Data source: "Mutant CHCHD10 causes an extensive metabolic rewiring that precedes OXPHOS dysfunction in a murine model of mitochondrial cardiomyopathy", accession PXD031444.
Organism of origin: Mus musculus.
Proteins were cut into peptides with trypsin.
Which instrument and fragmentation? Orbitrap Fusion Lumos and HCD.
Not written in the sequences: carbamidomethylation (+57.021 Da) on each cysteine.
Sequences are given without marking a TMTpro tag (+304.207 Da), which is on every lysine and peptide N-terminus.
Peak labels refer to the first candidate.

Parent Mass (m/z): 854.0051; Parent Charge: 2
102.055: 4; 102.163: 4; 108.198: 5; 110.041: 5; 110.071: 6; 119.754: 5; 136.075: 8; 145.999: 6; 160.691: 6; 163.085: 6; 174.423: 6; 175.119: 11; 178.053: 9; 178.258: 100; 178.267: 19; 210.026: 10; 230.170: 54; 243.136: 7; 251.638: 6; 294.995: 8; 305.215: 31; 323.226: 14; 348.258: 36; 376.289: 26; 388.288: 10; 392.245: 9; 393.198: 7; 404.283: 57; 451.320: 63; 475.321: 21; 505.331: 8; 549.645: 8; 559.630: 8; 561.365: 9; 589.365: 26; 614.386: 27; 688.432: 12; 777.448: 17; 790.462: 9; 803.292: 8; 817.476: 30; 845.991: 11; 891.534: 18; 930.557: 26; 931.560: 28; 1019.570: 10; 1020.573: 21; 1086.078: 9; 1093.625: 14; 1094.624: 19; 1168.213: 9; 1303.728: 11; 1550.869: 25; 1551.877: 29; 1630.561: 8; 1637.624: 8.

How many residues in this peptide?
Length: 9 residues.

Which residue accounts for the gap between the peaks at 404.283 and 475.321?
A residue mass of 71.037, that of alanine (A), matches the observed gap of 71.038.

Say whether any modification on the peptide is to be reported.
No, nothing to report.

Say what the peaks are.
y1 (451.320); y2 (614.386); y3 (777.448); y5 (1019.570); y8 (1303.728); b1 (404.283); b2 (475.321); b3 (589.365); b4 (688.432); b5 (817.476); b6 (930.557); b7 (1093.625); a1 (376.289); a3 (561.365); immonium E (102.055); immonium Y (136.075); cleaved tag (305.215); b6 isotope (931.560); b7 isotope (1094.624)

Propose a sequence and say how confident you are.
VANVELYYK, near certain

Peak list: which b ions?
b1, b2, b3, b4, b5, b6 and b7.

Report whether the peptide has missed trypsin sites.
No missed cleavages.

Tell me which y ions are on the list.
y1, y2, y3, y5 and y8.

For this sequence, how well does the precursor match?
Computed m/z 854.0023, giving +3.3 ppm error.